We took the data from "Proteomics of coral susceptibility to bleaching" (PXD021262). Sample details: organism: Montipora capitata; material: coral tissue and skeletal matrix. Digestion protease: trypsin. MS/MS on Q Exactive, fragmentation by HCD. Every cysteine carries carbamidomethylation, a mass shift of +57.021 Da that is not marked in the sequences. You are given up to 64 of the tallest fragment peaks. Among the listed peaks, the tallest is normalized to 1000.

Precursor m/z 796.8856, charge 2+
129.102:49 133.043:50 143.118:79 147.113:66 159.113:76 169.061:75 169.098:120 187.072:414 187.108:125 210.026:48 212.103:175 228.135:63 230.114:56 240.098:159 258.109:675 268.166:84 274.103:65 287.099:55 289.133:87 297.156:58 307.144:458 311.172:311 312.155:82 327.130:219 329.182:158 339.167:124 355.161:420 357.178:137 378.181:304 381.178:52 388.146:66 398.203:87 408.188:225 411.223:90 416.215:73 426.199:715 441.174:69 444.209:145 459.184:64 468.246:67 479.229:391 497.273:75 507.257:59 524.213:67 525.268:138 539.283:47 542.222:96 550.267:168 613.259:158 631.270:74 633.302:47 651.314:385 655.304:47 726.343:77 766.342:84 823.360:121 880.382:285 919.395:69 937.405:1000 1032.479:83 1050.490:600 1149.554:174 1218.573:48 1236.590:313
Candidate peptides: {"EGAVSVIGGGDTATACK": "99%"}
PTMs: only the fixed ones | Formula: C64H109N19O26S | Precursor error: +3.4 ppm | Intensity explained: 74% | Observed mass: 1591.757 Da
Fragment ions: 937.405 is y_10 | 426.199 is b_5-H2O | 258.109 is b_3 | 1050.490 is y_11 | 307.144 is y_2 | 187.072 is b_2 | 479.229 is y_4 | 651.314 is y_6 | 1236.590 is y_13 | 378.181 is y_3 | 880.382 is y_9 | 1149.554 is y_12 | 550.267 is y_5 | 240.098 is b_3-H2O | 329.182 is a_4 | 444.209 is b_5 | 525.268 is b_6-H2O | 357.178 is b_4 | 187.108 is int VS | 339.167 is b_4-H2O | 823.360 is y_8 | 169.098 is int VS-H2O | 289.133 is y_2-H2O | 766.342 is y_7 | 1032.479 is y_11-H2O | 159.113 is int VS-CO | 169.061 is b_2-H2O | 416.215 is a_5 | 919.395 is y_10-H2O | 147.113 is y_1 | 274.103 is int GDT | 228.135 is int GAV | 230.114 is a_3 | 287.099 is int GGGD | 133.043 is imm(C(cam)) | 129.102 is y_1-H2O | 1218.573 is y_13-H2O | 633.302 is y_6-H2O